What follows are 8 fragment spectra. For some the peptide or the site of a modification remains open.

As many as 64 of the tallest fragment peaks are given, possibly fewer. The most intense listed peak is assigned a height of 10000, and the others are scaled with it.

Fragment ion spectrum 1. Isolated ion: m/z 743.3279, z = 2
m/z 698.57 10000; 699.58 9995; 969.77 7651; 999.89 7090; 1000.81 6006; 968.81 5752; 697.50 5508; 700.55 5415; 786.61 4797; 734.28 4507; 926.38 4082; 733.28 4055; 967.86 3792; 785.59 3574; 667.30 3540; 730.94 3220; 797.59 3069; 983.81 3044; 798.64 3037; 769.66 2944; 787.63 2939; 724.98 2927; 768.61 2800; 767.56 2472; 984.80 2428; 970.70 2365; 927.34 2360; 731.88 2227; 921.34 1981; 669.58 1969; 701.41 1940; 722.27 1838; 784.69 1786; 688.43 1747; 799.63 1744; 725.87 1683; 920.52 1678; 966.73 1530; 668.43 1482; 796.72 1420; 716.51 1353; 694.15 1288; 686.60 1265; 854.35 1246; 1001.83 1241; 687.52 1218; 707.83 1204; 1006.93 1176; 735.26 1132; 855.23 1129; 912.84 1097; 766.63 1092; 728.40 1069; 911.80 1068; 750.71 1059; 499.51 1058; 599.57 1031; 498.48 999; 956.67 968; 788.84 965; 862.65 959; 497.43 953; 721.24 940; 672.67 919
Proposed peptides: no confident match
Measured neutral mass: 1484.641 Da

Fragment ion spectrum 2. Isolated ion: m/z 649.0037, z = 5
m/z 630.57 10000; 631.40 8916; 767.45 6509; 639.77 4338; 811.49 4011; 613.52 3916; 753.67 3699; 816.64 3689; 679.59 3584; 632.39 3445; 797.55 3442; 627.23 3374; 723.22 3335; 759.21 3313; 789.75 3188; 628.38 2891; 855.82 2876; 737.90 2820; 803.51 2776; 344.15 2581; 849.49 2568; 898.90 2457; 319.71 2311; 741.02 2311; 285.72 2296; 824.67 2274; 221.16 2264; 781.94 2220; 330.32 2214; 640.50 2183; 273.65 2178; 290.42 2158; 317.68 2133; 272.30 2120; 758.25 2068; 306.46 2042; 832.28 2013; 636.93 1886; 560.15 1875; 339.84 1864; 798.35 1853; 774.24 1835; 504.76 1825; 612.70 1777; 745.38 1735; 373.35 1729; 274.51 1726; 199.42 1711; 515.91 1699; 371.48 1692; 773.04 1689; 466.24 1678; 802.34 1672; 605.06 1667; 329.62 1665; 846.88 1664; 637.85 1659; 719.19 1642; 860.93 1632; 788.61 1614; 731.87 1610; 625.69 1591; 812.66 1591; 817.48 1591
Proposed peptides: no reliable match
Measured neutral mass: 3239.982 Da

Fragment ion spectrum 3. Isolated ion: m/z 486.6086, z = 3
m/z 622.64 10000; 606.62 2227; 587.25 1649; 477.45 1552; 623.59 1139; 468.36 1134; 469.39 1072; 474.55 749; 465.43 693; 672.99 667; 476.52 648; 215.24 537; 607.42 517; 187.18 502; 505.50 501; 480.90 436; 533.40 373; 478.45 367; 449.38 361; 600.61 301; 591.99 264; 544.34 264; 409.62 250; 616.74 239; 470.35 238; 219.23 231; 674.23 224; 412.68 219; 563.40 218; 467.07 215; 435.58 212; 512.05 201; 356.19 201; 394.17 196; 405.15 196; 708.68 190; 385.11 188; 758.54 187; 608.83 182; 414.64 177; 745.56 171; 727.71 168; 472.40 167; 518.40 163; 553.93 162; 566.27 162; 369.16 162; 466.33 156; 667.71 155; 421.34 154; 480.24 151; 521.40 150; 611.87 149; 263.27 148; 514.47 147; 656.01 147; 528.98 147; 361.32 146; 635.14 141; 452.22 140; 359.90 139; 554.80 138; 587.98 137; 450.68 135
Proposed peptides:
#1 TLAYADLSHVLVR - 65%
#2 something unlisted - 35%
Measured neutral mass: 1456.804 Da
Peaks accounted for:
m/z 622.64 10000 "y11^2+"; 606.62 2227 "y5-NH3"; 587.25 1649 "y10^2+"; 477.45 1552 "unknown"; 623.59 1139 "unknown"; 468.36 1134 "y4-H2O"; 469.39 1072 "unknown"; 474.55 749 "unknown"; 465.43 693 "unknown"; 672.99 667 "unknown"; 476.52 648 "unknown"; 215.24 537 "b2"; 607.42 517 "y5-NH3 13C"; 187.18 502 "a2"; 505.50 501 "y9^2+"; 480.90 436 "unknown"; 533.40 373 "unknown"; 478.45 367 "unknown"; 449.38 361 "b4"; 600.61 301 "unknown"; 591.99 264 "unknown"; 544.34 264 "unknown"; 409.62 250 "unknown"; 616.74 239 "unknown"; 470.35 238 "unknown"; 219.23 231 "unknown"; 674.23 224 "unknown"; 412.68 219 "unknown"; 563.40 218 "unknown"; 467.07 215 "unknown"; 435.58 212 "unknown"; 512.05 201 "unknown"; 356.19 201 "unknown"; 394.17 196 "unknown"; 405.15 196 "unknown"; 708.68 190 "unknown"; 385.11 188 "unknown"; 758.54 187 "unknown"; 608.83 182 "unknown"; 414.64 177 "unknown"; 745.56 171 "unknown"; 727.71 168 "unknown"; 472.40 167 "unknown"; 518.40 163 "unknown"; 553.93 162 "unknown"; 566.27 162 "unknown"; 369.16 162 "unknown"; 466.33 156 "unknown"; 667.71 155 "unknown"; 421.34 154 "unknown"; 480.24 151 "unknown"; 521.40 150 "unknown"; 611.87 149 "unknown"; 263.27 148 "unknown"; 514.47 147 "unknown"; 656.01 147 "unknown"; 528.98 147 "unknown"; 361.32 146 "unknown"; 635.14 141 "unknown"; 452.22 140 "unknown"; 359.90 139 "unknown"; 554.80 138 "unknown"; 587.98 137 "unknown"; 450.68 135 "unknown"

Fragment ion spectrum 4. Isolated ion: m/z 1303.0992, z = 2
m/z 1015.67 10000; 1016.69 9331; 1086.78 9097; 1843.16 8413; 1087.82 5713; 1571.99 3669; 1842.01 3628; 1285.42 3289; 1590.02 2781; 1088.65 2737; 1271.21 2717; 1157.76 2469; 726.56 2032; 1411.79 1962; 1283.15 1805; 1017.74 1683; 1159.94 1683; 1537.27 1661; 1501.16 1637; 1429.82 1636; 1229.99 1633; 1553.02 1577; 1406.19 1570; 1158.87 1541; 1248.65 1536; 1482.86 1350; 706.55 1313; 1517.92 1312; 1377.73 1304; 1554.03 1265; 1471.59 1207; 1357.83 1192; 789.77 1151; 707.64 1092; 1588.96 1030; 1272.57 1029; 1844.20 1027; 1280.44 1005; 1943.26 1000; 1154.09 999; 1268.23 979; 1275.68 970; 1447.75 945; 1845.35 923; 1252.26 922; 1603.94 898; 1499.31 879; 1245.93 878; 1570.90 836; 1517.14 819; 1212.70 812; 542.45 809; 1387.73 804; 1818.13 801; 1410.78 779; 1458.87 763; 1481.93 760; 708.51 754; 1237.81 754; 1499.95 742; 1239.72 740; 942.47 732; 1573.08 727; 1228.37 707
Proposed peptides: unassigned
Measured neutral mass: 2604.184 Da

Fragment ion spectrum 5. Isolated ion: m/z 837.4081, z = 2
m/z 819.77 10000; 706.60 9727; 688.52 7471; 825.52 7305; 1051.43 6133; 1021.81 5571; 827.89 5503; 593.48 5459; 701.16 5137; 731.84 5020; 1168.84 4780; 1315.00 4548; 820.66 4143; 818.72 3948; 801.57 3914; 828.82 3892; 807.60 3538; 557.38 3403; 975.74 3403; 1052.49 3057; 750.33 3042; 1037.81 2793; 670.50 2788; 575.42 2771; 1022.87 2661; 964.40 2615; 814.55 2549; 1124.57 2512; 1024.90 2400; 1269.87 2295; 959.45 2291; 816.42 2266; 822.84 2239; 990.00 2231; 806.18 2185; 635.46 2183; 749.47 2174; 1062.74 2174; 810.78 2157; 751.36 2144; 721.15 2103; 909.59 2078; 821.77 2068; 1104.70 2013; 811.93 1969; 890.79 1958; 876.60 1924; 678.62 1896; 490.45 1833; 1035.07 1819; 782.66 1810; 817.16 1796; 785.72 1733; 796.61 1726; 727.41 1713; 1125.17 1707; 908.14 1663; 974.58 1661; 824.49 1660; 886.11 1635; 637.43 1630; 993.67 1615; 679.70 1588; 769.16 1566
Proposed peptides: unidentified
Measured neutral mass: 1672.802 Da

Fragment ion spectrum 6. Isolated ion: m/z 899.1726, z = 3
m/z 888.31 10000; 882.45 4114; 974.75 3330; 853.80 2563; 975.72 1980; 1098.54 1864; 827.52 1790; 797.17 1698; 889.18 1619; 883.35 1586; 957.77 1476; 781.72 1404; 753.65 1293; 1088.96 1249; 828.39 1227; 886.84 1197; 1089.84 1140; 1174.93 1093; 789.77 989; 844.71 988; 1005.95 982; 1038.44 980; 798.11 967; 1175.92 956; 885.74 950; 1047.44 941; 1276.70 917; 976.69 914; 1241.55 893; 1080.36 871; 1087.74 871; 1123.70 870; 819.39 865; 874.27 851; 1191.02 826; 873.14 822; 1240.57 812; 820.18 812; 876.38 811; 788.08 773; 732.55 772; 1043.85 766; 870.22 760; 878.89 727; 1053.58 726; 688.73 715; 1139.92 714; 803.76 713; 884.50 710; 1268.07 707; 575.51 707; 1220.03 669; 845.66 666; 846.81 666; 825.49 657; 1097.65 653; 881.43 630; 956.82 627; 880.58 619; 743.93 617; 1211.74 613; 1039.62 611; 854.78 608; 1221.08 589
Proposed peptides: unidentified
Measured neutral mass: 2694.496 Da

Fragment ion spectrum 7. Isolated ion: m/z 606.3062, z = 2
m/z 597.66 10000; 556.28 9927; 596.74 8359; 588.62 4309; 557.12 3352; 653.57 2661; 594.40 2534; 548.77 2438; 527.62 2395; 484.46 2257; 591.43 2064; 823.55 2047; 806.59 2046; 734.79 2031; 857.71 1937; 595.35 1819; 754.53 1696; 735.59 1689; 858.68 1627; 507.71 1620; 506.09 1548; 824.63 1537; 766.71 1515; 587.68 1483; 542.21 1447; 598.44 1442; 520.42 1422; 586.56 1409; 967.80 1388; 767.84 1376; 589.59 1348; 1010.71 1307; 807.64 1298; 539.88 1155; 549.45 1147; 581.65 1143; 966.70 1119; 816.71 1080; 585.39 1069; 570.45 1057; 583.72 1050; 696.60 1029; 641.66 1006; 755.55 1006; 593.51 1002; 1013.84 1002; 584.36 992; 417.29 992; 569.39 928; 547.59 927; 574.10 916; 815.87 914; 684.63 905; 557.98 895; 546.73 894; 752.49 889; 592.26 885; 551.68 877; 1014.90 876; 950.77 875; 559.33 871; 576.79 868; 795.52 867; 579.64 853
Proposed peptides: no confident match
Measured neutral mass: 1210.598 Da

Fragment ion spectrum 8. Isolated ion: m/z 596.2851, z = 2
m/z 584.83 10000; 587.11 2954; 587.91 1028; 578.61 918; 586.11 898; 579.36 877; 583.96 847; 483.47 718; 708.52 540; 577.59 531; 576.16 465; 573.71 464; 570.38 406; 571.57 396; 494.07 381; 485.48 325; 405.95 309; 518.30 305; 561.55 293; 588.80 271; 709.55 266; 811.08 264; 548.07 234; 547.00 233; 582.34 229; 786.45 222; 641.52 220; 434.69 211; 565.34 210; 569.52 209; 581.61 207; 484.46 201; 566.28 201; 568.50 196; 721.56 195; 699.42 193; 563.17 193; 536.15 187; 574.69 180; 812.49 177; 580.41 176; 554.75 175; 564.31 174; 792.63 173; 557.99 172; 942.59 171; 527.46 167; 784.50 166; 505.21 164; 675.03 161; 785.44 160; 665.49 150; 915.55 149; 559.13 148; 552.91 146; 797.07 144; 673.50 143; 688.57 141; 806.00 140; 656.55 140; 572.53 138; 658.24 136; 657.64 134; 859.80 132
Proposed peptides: no confident match
Measured neutral mass: 1190.556 Da

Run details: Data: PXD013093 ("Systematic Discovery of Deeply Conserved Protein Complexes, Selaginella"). Species sampled: Selaginella moellendorffii. Cleavage enzyme: trypsin. Instrument | Orbitrap Fusion Lumos. The fragment scans are low resolution (about ±0.5 m/z).